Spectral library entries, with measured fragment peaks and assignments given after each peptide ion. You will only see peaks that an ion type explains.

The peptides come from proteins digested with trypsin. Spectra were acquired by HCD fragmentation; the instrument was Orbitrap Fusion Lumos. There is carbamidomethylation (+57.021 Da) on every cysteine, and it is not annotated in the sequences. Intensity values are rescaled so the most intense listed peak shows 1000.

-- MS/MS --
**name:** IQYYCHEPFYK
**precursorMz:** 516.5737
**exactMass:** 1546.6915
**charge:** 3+
m/z, Rel. Int., label
110.071, 170, H immonium
120.081, 427, F immonium
129.102, 347, y1-H2O
130.086, 214, y1-NH3
136.076, 731, Y immonium
147.113, 333, y1
225.122, 142, b2-NH3
242.150, 304, b2
310.177, 310, y2
490.720, 329, y7^2
554.301, 566, y4
572.251, 255, y8^2
653.784, 968, y9^2
665.328, 332, y5-H2O
708.807, 408, y10-H2O^2
709.302, 1000, y10-NH3^2
980.433, 349, y7
Chance of being right: 99%

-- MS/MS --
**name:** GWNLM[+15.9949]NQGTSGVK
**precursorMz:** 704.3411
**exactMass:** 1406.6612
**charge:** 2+
m/z, Rel. Int., label
129.102, 131, y1-H2O
130.086, 99, y1-NH3
147.113, 345, y1
216.114, 282, a2
244.108, 786, b2
303.203, 170, y3
330.158, 118, a3
358.152, 458, b3
390.235, 214, y4
471.238, 171, b4
548.307, 348, y6
574.280, 164, y11-NH3^2
582.793, 205, y11^2
695.827, 437, p-NH3^2
790.408, 819, y8
873.445, 246, y9-CH4SO
937.444, 1000, y9
986.522, 336, y10-CH4SO
1050.520, 693, y10
1100.573, 256, y11-CH4SO
1164.575, 930, y11
Chance of being right: 99%